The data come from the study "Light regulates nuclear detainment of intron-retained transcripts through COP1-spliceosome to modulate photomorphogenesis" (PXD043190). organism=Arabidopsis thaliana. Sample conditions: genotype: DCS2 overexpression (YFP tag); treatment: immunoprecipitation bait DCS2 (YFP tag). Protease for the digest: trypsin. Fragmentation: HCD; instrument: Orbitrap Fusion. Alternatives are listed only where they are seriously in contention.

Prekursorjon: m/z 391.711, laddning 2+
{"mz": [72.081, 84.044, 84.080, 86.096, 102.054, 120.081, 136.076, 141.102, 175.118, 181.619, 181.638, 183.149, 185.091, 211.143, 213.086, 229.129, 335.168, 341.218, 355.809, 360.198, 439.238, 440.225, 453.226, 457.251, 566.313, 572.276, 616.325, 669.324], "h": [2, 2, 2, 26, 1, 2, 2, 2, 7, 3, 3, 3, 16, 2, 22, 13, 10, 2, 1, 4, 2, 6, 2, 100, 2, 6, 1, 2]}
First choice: LPDPGQR
Match confidence: very strong, 99%
Modified residues: none
Chemical formula: C33H55N11O11
Intensity explained: 90%
Bonds covered: 5 of 6
Protein's organism: Arabidopsis thaliana
Neutral mass: 781.407 Da
Order taken from the database: G5-Q6
Annotation:
175.118	y_1
360.198	y_3
457.251	y_4
229.129	y_4^2
572.276	y_5
669.324	y_6
335.168	y_6^2
211.143	b_2
439.238	y_4-18
440.225	y_4-17
183.149	a_2
185.091	PD-28 internal
213.086	PD internal
84.044	imm(Q-17)
86.096	imm(L/I)